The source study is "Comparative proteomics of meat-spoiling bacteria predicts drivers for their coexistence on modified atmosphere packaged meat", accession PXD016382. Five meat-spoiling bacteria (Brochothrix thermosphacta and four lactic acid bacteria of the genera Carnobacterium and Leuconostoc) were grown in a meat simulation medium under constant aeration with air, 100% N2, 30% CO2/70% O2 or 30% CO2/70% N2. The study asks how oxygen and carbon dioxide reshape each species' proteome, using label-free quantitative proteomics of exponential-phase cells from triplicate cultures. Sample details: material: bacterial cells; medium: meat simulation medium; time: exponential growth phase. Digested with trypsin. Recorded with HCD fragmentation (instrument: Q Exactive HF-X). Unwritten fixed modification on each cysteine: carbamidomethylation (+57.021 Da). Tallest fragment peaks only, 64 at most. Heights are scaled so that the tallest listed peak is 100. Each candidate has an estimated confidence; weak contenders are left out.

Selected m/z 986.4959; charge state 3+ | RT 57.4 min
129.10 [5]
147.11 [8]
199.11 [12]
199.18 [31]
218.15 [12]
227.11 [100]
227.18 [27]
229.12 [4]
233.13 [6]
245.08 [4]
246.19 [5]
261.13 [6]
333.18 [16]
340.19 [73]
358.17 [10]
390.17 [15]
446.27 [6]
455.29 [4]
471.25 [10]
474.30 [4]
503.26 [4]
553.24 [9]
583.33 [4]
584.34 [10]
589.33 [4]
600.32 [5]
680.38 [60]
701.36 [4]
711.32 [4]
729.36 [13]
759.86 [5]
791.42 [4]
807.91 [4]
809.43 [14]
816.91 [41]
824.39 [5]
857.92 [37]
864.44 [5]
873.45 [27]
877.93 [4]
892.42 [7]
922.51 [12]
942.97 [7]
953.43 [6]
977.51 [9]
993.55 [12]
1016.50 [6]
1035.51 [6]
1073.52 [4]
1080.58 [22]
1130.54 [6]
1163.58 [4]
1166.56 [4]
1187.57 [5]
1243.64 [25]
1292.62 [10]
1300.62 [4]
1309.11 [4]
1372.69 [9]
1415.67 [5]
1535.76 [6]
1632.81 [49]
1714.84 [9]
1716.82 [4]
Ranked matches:
* LIIDELNN(+0.98)M(+15.99)GIPVTNHMSMLDDEVVK, 50%
* LIIDELN(+0.98)NM(+15.99)GIPVTNHMSMLDDEVVK, 40%
The doubt is over which residue is modified.
Taxon: Brochothrix thermosphacta; Measured neutral mass: 2956.466 Da
Peak annotations (best match): 129.10 is y1-18 | 147.11 is y1 | 199.18 is a2 | 227.18 is b2 | 246.19 is y2 | 358.17 is int(IDE) | 455.29 is b4 | 471.25 is int(IIDE) | 474.30 is y4 | 584.34 is b5 | 589.33 is y5 | 759.86 is y13^2 | 857.92 is y15^2 | 942.97 is y17^2 | 1016.50 is y18^2 | 1035.51 is y9 | 1073.52 is b9 | 1130.54 is b10 | 1166.56 is y10 | 1187.57 is y21^2 | 1243.64 is b11 | 1714.84 is y15